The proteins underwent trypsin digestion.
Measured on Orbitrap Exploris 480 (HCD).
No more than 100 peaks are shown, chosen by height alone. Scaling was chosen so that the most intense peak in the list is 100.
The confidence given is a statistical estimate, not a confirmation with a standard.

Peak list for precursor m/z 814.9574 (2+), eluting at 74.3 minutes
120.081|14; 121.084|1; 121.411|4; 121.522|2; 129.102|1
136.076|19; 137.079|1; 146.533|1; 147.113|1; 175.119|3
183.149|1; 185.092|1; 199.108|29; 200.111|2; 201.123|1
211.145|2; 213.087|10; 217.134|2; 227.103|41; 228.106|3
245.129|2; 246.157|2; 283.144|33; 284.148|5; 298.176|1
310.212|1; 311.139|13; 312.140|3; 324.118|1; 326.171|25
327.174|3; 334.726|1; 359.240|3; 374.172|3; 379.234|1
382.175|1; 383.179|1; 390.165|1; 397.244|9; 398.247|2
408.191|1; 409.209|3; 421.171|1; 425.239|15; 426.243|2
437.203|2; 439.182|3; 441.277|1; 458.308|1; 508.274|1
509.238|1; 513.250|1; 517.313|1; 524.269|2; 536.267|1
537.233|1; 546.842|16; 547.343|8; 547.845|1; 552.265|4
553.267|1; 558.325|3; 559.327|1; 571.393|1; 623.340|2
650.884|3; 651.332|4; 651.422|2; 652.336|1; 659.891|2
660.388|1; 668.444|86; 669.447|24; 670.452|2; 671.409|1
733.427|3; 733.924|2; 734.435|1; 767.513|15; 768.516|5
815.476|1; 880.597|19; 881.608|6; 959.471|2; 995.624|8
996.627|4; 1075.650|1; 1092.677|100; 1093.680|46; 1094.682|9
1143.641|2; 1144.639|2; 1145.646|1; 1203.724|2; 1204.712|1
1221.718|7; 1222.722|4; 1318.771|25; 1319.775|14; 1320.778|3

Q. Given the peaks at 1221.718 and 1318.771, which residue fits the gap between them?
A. Taking the difference yields 97.053, in agreement with proline (P), residue mass 97.053.

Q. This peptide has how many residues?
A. Length: 14 residues.

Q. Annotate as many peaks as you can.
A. 175.119 y1+, 246.157 y2+, 359.240 y3+, 458.308 y4+, 571.393 y5+, 668.444 y6+, 767.513 y7+, 880.597 y8+, 995.624 y9+, 1092.677 y10+, 546.842 y10++, 1221.718 y11+, 1318.771 y12+, 659.891 y12++, 733.427 y13++, 311.139 b2+, 408.191 b3+, 537.233 b4+, 651.422 y6-NH3+, 1075.650 y10-NH3+, 650.884 y12-H2O++, 283.144 a2+, 509.238 a4+, 183.149 int. PL-CO, 185.092 int. PD-CO, 199.108 int. PE-CO, 211.145 int. PL, 213.087 int. PD, 217.134 int. FP-CO, 227.103 int. PE, 245.129 int. FP, 310.212 int. LVP, 326.171 int. PDL, 374.172 int. FPE, 425.239 int. PDLV, 439.182 int. PEPD, 552.265 int. PEPDL, 651.332 int. PEPDLV, 120.081 immonium F, 136.076 immonium Y, 121.084 immonium F isotope, 137.079 immonium Y isotope, 200.111 int. PE-CO isotope, 228.106 int. PE isotope, 284.148 a2+ isotope, 312.140 b2+ isotope, 327.174 int. PDL isotope, 426.243 int. PDLV isotope, 547.343 y10++ isotope, 547.845 y10++ 2nd isotope, 553.267 int. PEPDL isotope, 652.336 int. PEPDLV isotope, 660.388 y12++ isotope, 669.447 y6+ isotope, 670.452 y6+ 2nd isotope, 733.924 y13++ isotope, 768.516 y7+ isotope, 881.608 y8+ isotope, 996.627 y9+ isotope, 1093.680 y10+ isotope, 1094.682 y10+ 2nd isotope, 1222.722 y11+ isotope, 1319.775 y12+ isotope, 1320.778 y12+ 2nd isotope

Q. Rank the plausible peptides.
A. {"YFPEPDLVPLVIAR": 0.99}